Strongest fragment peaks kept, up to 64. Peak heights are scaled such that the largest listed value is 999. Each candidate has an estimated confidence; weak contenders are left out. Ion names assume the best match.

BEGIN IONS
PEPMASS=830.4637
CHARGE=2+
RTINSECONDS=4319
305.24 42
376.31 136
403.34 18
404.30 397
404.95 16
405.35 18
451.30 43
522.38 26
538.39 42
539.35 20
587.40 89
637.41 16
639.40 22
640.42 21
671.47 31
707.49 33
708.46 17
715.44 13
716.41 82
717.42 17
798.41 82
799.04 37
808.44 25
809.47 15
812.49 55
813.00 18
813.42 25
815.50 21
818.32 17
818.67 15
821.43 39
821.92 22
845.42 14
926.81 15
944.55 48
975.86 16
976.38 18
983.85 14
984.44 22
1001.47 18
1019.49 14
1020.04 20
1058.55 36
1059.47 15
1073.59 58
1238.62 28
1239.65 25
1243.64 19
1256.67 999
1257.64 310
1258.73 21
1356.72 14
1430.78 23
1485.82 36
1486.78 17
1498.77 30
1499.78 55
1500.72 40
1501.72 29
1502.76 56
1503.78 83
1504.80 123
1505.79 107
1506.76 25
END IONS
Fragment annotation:
  587.40 y5
  1058.55 y10
  1256.67 y12
  404.30 b1
  815.50 b6
  1073.59 b8
  1485.82 b12
  984.44 y9-17
  1238.62 y12-18
  376.31 a1
  716.41 y6 or b5
  821.43 precursor-18^2
  1059.47 y10 isotope
  1257.64 y12 isotope
  1486.78 b12 isotope
Assignment: [TMTpro]-VPTGGVEEGLLER
Match probability: 99%
PTMs: a TMTpro tag on the N-terminus | Elemental formula: C66[13C]7H123N17[15N]2O24 | Matched intensity: 60% | Cleavages seen: 5 of 12 | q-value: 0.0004

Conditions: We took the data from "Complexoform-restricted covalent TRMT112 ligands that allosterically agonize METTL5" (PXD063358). Organism(s): Homo sapiens. Sample details: strain: Ramos; material: cells; extract: streptavidin enrichment of probe-labelled proteins (protein-directed ABPP); method: TMT multiplex, MS3, Orbitrap; multiplexed conditions: DMSO or competitors FWG-1A, FWG-1B, FWG-2A, FWG-2B (50 µM, 3 h) followed by alkyne probes FWG-3A, FWG-3B, FWG-4A, FWG-4B (10 µM, 1 h); fraction: 05. The protease used was trypsin. Fragmentation = CID. Fragment m/z values are accurate only to about 0.5.